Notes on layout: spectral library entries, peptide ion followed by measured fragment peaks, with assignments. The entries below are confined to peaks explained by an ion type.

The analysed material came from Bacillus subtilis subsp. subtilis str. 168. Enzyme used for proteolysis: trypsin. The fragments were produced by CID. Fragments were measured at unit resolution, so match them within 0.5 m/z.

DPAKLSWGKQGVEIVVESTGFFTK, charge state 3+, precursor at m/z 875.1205
542.37 | 0.09 y4
599.30 | 0.22 y5
600.42 | 0.11 y5+i
634.55 | 0.13 b12^2
699.00 | 0.29 b13^2
700.53 | 0.25 y6
755.66 | 0.48 b14^2
787.48 | 0.48 y7
788.50 | 0.16 y7+i
805.23 | 1.00 b15^2
837.27 | 0.62 y23^3
854.39 | 0.42 b16^2
898.60 | 0.13 y8-H2O
913.88 | 0.15 y17^2
916.56 | 0.52 y8
917.56 | 0.23 y8+i
918.93 | 0.33 b17^2
1013.10 | 0.18 b19^2
1015.56 | 0.89 y9
1016.59 | 0.30 y9+i
1041.99 | 0.35 b20^2
1050.42 | 0.19 y19^2
1114.80 | 0.61 y10
1115.80 | 0.44 y10+i
1188.97 | 0.14 b22^2
1227.70 | 0.16 y11
1228.80 | 0.12 y11+i
1239.39 | 0.14 b23^2
1356.83 | 0.14 y12
1357.95 | 0.10 y12+i
Reliability: secure, 99%

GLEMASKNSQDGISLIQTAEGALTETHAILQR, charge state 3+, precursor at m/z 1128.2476
600.38 | 0.28 y5
737.52 | 0.39 y6
831.63 | 0.32 b8
838.55 | 0.44 y7
917.87 | 0.27 y17-H2O^2
967.66 | 0.44 y8
968.76 | 0.32 y8+i
1026.90 | 0.50 y19^2
1028.83 | 0.60 y29^3 or b20-H2O^2
1068.79 | 0.88 y9
1069.68 | 0.59 y9+i
1083.58 | 0.24 y20^2
1111.88 | 1.00 y21^2
1161.59 | 0.34 b11
1162.54 | 0.28 b11+i
1181.82 | 0.61 y10
1182.77 | 0.52 y10+i
1218.65 | 0.27 b12
1252.94 | 0.33 y11
1276.86 | 0.50 y24^2
1309.89 | 0.89 y12
1310.86 | 0.76 y12+i
1331.82 | 0.38 b13
1332.79 | 0.37 b13+i
1334.08 | 0.83 y25^2
1398.12 | 0.24 y26^2
1438.93 | 0.51 y13
1439.93 | 0.34 y13+i
1441.53 | 0.69 y27^2
1477.13 | 0.26 y28^2
1509.99 | 0.37 y14
1531.92 | 0.34 b15
1610.95 | 0.44 y15
1612.01 | 0.41 y15+i
1644.90 | 0.44 b16
1738.91 | 0.30 y16
1740.08 | 0.32 y16+i
Reliability: probable, 95%

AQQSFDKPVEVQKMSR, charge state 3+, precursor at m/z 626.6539
200.07 | 0.07 b2
328.27 | 0.05 b3
374.90 | 0.12 y6^2
393.25 | 0.11 y3
439.46 | 0.04 y7^2
521.40 | 0.16 y4
522.45 | 0.05 y4+i
537.50 | 0.15 y9^2
560.44 | 0.25 y14^3
601.53 | 0.54 y10^2
615.22 | 0.64 b11^2
649.50 | 0.15 y5
650.52 | 0.05 y5+i
659.22 | 0.17 y11^2
677.34 | 0.06 b6
732.67 | 0.30 y12^2
748.55 | 0.07 y6
776.21 | 0.89 y13^2
840.26 | 1.00 y14^2
877.66 | 0.04 y7
1073.77 | 0.12 y9
1074.68 | 0.07 y9+i
1130.76 | 0.06 b10
Reliability: secure, 99%

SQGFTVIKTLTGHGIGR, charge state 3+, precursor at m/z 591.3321
216.03 | 0.04 b2
456.33 | 0.03 y9^2
519.92 | 0.15 y15^3
539.42 | 0.02 y5
576.85 | 0.06 y11^2
579.98 | 0.11 b11-H2O^2
626.60 | 0.08 y12^2
677.20 | 0.22 y13^2 or b13-H2O^2
686.05 | 0.03 b13^2
697.44 | 0.08 y7
698.58 | 0.01 y7+i
750.72 | 0.10 y14^2
779.26 | 1.00 y15^2
Reliability: secure, 99%